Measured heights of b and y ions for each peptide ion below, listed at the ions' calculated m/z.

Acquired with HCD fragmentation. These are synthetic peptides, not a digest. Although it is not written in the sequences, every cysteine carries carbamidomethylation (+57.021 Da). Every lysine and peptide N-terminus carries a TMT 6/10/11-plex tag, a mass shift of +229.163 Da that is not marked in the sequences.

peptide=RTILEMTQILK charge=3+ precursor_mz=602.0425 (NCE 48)
193.639 ... 4 b(1)++
244.163 ... 13 b(2)++
300.705 ... 9 b(3)++
357.247 ... 12 b(4)++
376.276 ... 100 y(1)
386.271 ... 12 b(1)
421.768 ... 59 b(5)++
487.289 ... 11 b(6)++
489.360 ... 72 y(2)
537.813 ... 6 b(7)++
546.320 ... 8 y(7)++
600.403 ... 6 b(3)
601.842 ... 5 b(8)++
602.444 ... 23 y(3)
713.487 ... 17 b(4)
730.502 ... 5 y(4)
831.550 ... 2 y(5)
842.530 ... 25 b(5)
973.570 ... 4 b(6)
1074.618 ... 4 b(7)
1091.633 ... 3 y(7)
1202.677 ... 2 b(8)

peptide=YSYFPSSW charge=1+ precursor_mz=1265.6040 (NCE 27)
393.234 ... 7 b(1)
476.214 ... 7 y(4)
480.266 ... 10 b(2)
623.282 ... 5 y(5)
643.329 ... 34 b(3)
790.397 ... 100 b(4)
887.450 ... 3 b(5)
974.482 ... 10 b(6)
1061.514 ... 16 b(7)

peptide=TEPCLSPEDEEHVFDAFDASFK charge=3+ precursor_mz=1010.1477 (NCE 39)
331.218 ... 26 b(1)
376.276 ... 66 y(1)
460.260 ... 95 b(2)
523.344 ... 42 y(2)
557.313 ... 5 b(3)
610.376 ... 45 y(3)
681.413 ... 87 y(4)
717.344 ... 43 b(4)
756.888 ... 3 y(11)++
796.440 ... 32 y(5)
827.367 ... 41 b(12)++
830.428 ... 54 b(5)
876.901 ... 9 b(13)++
917.460 ... 100 b(6)
943.509 ... 30 y(6)
950.435 ... 2 b(14)++
1007.965 ... 11 y(15)++
1014.546 ... 36 y(7)
1043.467 ... 2 b(16)++
1056.492 ... 2 y(16)++
1129.573 ... 24 y(8)
1143.555 ... 11 b(8)
1174.515 ... 2 b(18)++
1258.582 ... 26 b(9)
1276.641 ... 49 y(9)
1375.710 ... 15 y(10)
1387.625 ... 15 b(10)
1512.768 ... 2 y(11)
1516.667 ... 40 b(11)

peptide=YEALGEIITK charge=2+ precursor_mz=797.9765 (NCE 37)
376.276 ... 100 y(1)
393.234 ... 40 b(1)
477.323 ... 66 y(2)
522.276 ... 75 b(2)
590.407 ... 47 y(3)
593.313 ... 64 b(3)
703.492 ... 26 y(4)
706.397 ... 42 b(4)
763.419 ... 25 b(5)
832.534 ... 12 y(5)
889.556 ... 46 y(6)
892.461 ... 78 b(6)
1002.640 ... 25 y(7)
1005.545 ... 44 b(7)
1073.677 ... 22 y(8)
1118.630 ... 23 b(8)
1202.719 ... 16 y(9)
1219.677 ... 11 b(9)

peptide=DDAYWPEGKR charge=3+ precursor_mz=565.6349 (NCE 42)
175.119 ... 52 y(1)
266.692 ... 2 y(2)++
295.203 ... 65 y(3)++
345.197 ... 28 b(1)
359.724 ... 2 y(4)++
408.250 ... 39 y(5)++
460.224 ... 100 b(2)
501.290 ... 18 y(6)++
531.261 ... 100 b(3)
582.822 ... 8 y(7)++
589.398 ... 11 y(3)
618.340 ... 38 y(8)++
675.854 ... 17 y(9)++
694.325 ... 91 b(4)
718.441 ... 4 y(4)
760.893 ... 10 b(9)++
815.494 ... 36 y(5)
880.404 ... 16 b(5)
1001.573 ... 8 y(6)
1106.499 ... 3 b(7)
1164.636 ... 2 y(7)

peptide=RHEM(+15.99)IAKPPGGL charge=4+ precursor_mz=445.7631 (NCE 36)
132.102 ... 27 y(1)
189.123 ... 19 y(2)
246.145 ... 2 y(3)
262.169 ... 2 b(2)++
267.141 ... 2 b(4)+++
326.690 ... 10 b(3)++
343.198 ... 15 y(4)
400.208 ... 11 b(4)++
440.250 ... 24 y(5)
447.601 ... 100 b(7)+++
456.750 ... 10 b(5)++
479.952 ... 12 b(8)+++
492.268 ... 11 b(6)++
512.302 ... 1 b(9)+++
523.330 ... 1 b(2)
531.310 ... 26 b(10)+++
550.317 ... 22 b(11)+++
652.373 ... 1 b(3)
670.897 ... 6 b(7)++
983.529 ... 1 b(6)

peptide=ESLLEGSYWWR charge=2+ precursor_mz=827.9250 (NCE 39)
175.119 ... 100 y(1)
359.213 ... 79 b(1)
361.198 ... 23 y(2)
446.245 ... 69 b(2)
547.278 ... 13 y(3)
559.329 ... 63 b(3)
672.413 ... 46 b(4)
710.341 ... 8 y(4)
797.373 ... 3 y(5)
801.456 ... 35 b(5)
854.394 ... 51 y(6)
858.477 ... 22 b(6)
945.509 ... 43 b(7)
983.437 ... 17 y(7)
1096.521 ... 15 y(8)
1108.572 ... 23 b(8)
1209.605 ... 8 y(9)
1294.652 ... 6 b(9)
1296.637 ... 21 y(10)
1480.731 ... 5 b(10)

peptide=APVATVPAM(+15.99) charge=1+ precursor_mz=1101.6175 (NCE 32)
166.053 ... 3 y(1)
237.090 ... 2 y(2)
301.207 ... 30 b(1)
334.143 ... 17 y(3)
398.260 ... 4 b(2)
433.212 ... 3 y(4)
497.328 ... 17 b(3)
568.366 ... 35 b(4)
669.413 ... 100 b(5)
768.482 ... 69 b(6)
801.417 ... 1 y(8)
865.534 ... 1 b(7)
936.572 ... 4 b(8)

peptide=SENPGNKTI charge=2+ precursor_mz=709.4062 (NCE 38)
317.202 ... 42 b(1)
429.766 ... 5 y(6)++
446.245 ... 66 b(2)
560.288 ... 96 b(3)
590.407 ... 15 y(3)
593.335 ... 49 b(7)++
643.859 ... 23 b(8)++
657.341 ... 7 b(4)
704.450 ... 14 y(4)
761.472 ... 12 y(5)
828.405 ... 20 b(6)
858.525 ... 100 y(6)
972.568 ... 25 y(7)
1101.610 ... 12 y(8)

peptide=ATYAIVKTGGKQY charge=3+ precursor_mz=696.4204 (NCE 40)
301.207 ... 75 b(1)
402.255 ... 52 b(2)
565.318 ... 57 b(3)
603.387 ... 34 b(7)++
620.377 ... 18 y(7)++
636.355 ... 100 b(4)
653.910 ... 10 b(8)++
667.398 ... 13 y(3)
669.911 ... 48 y(8)++
682.421 ... 11 b(9)++
724.419 ... 19 y(4)
726.453 ... 16 y(9)++
749.440 ... 69 b(5)
761.971 ... 20 y(10)++
781.441 ... 45 y(5)
843.503 ... 17 y(11)++
848.508 ... 44 b(6)
882.488 ... 65 y(6)
894.027 ... 23 y(12)++
1239.746 ... 13 y(7)
1338.815 ... 14 y(8)

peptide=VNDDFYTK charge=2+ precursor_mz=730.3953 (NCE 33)
329.239 ... 100 b(1)
376.276 ... 78 y(1)
443.282 ... 26 b(2)
477.323 ... 56 y(2)
558.308 ... 82 b(3)
640.387 ... 29 y(3)
673.335 ... 90 b(4)
787.455 ... 54 y(4)
820.404 ... 19 b(5)
902.482 ... 34 y(5)
983.467 ... 16 b(6)
1017.509 ... 8 y(6)
1084.515 ... 8 b(7)
1131.552 ... 26 y(7)

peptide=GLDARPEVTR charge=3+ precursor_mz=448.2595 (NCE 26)
175.119 ... 2 y(1)
301.169 ... 2 y(5)++
371.724 ... 3 b(5)++
375.235 ... 1 y(3)
414.738 ... 100 y(7)++
484.772 ... 1 b(7)++
515.303 ... 49 b(3)
534.306 ... 1 b(8)++
584.830 ... 2 b(9)++
601.330 ... 6 y(5)